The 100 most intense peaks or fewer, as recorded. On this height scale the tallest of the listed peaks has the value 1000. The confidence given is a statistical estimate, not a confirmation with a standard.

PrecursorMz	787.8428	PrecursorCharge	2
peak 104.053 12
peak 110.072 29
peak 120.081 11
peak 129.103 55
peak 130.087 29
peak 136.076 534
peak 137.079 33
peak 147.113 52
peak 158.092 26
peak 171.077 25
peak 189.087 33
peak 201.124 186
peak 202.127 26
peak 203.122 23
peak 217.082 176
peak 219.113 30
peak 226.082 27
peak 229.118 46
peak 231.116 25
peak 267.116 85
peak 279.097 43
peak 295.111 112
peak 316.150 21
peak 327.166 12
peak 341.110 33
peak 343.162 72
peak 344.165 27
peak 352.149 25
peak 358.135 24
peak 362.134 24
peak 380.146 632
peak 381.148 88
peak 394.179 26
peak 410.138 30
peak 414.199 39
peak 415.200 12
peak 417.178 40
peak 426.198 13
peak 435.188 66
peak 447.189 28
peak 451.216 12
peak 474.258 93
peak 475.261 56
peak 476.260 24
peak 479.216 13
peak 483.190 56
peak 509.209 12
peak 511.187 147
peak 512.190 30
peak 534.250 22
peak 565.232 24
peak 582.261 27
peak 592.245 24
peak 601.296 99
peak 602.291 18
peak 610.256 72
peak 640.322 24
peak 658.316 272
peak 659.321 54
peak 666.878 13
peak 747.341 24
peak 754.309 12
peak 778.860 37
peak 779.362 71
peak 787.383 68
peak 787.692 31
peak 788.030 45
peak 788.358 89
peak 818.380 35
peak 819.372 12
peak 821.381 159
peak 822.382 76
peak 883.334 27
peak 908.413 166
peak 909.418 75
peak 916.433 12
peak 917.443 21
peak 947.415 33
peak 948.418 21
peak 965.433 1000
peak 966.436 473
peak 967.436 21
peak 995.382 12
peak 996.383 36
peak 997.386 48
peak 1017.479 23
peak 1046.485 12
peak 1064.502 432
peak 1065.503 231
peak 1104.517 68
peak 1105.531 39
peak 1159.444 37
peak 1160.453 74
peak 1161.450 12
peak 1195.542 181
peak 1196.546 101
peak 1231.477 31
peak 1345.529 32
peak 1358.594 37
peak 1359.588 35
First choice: TDYMVGSYGPRAEE
How sure: 0.99
Error: -0.5 ppm | Cleavages seen: 8 of 13 | Stretches of unproven order: T1-D2, P10-E14
Annotated peaks: 104.05 = immonium M, 136.08 = immonium Y, 137.08 = immonium Y iso1, 189.09 = a2, 203.12 = internal-MV-28, 217.08 = b2, 231.12 = internal-MV, 267.12 = internal-YM-28, 279.10 = internal-DY, 295.11 = internal-YM, 352.15 = a3, 362.13 = b3-18, 380.15 = b3, 381.15 = b3 iso1, 394.18 = internal-YMV, 410.14 = internal-DYM, 483.19 = a4, 509.21 = internal-DYMV, 511.19 = b4, 512.19 = b4 iso1, 582.26 = a5, 592.25 = b5-18, 601.30 = y5, 610.26 = b5, 658.32 = y6, 659.32 = y6 iso1, 754.31 = b7, 821.38 = y7, 822.38 = y7 iso1, 908.41 = y8, 909.42 = y8 iso1, 947.42 = y9-18, 948.42 = y9-18 iso1, 965.43 = y9, 966.44 = y9 iso1, 967.44 = y9 iso2, 1046.49 = y10-18, 1064.50 = y10, 1065.50 = y10 iso1, 1195.54 = y11, 1196.55 = y11 iso1

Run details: Species of origin: Homo sapiens. Recorded for this sample: method: Q Exactive, LC-MS/MS. Fragmented by HCD.